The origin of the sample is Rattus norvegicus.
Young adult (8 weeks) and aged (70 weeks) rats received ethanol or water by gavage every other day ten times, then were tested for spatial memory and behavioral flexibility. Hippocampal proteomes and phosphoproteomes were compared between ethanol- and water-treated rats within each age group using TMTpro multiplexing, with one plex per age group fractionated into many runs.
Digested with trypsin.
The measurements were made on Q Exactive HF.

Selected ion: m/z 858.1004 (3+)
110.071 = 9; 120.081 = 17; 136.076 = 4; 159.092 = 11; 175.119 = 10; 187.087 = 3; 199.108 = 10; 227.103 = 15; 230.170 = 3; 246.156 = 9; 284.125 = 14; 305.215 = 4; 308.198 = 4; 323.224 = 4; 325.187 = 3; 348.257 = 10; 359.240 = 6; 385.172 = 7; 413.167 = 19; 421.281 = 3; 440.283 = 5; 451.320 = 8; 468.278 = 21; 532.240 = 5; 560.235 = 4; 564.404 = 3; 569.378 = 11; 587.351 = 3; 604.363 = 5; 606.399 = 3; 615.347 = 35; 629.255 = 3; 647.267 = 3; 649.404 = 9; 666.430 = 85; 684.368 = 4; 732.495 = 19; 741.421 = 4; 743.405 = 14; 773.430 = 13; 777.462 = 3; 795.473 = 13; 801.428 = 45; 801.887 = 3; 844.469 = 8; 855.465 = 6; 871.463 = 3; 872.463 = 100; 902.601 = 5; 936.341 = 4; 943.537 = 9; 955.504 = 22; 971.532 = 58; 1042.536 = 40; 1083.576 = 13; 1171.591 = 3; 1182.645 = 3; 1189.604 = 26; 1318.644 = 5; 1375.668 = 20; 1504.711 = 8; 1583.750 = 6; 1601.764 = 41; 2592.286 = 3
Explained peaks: 175.119 -> y1, 246.156 -> y2, 359.240 -> y3, 569.378 -> y5, 666.430 -> y6, 795.473 -> y7, 955.504 -> y8, 1042.536 -> y9, 1189.604 -> y10, 1318.644 -> y11, 1375.668 -> y12, 1504.711 -> y13, 1601.764 -> y14, 468.278 -> b1, 615.347 -> b2, 801.428 -> b3, 872.463 -> b4, 971.532 -> b5, 649.404 -> y6-NH3, 777.462 -> y7-H2O, 1171.591 -> y10-H2O, 1583.750 -> y14-H2O, 440.283 -> a1, 587.351 -> a2, 773.430 -> a3, 844.469 -> a4, 943.537 -> a5, 199.108 -> internal-PE-CO, 227.103 -> internal-PE, 284.125 -> internal-PEG, 308.198 -> internal-PPL, 413.167 -> internal-PEGE, 421.281 -> internal-PPLI, 560.235 -> internal-PEGEF, 647.267 -> internal-PEGEFS, 120.081 -> imm F, 136.076 -> imm Y, 159.092 -> imm W, 305.215 -> whole tag
Likeliest peptide: (tmtpro)-YFWAVPEGEFSC(cam)EPPLIAR
Estimated confidence: 99%
Close rivals: none
Modified residues: a TMTpro tag on the N-terminus and carbamidomethylation on C12; Chemical formula: C115[13C]7H175N25[15N]2O32S; Calculated monoisotopic mass: 2571.2793 Da; Taxon: Rattus norvegicus; Observed mass: 2571.279 Da; Residues the ladder does not order: P15-L16